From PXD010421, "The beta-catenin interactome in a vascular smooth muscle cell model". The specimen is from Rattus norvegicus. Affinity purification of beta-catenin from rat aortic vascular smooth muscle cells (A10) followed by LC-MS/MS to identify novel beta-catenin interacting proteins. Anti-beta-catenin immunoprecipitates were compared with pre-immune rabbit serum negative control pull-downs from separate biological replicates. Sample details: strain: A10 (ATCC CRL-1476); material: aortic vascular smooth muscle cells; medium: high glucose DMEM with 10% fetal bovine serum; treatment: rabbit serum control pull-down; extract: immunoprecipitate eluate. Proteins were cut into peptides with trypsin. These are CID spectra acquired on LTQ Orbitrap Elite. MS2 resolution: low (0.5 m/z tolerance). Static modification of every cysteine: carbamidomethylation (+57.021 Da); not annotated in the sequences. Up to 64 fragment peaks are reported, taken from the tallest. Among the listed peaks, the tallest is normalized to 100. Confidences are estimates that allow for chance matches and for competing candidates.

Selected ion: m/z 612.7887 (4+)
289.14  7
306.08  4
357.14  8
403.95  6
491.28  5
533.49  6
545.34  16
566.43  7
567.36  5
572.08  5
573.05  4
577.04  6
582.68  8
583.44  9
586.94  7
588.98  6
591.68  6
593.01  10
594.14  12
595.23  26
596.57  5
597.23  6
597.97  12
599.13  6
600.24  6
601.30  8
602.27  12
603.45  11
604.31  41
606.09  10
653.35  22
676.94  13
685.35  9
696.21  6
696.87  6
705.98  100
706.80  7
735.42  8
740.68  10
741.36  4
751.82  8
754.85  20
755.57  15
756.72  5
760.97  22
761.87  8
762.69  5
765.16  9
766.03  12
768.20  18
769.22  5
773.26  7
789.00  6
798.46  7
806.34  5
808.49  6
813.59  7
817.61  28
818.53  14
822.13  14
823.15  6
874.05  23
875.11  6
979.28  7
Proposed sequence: WFSAPLLLEASEFLAEDSQEK with a potassium ion in place of a proton (+37.956 Da); the site is not settled
Confidence: 90%
Precursor neutral mass: 2447.126 Da
Fragment annotation:
- 306.08: a2
- 491.28: y4
- 606.09: y5
- 735.42: y6
- 760.97: y13²⁺
- 806.34: y7
- 817.61: y14²⁺
- 822.13: b14²⁺
- 874.05: y15²⁺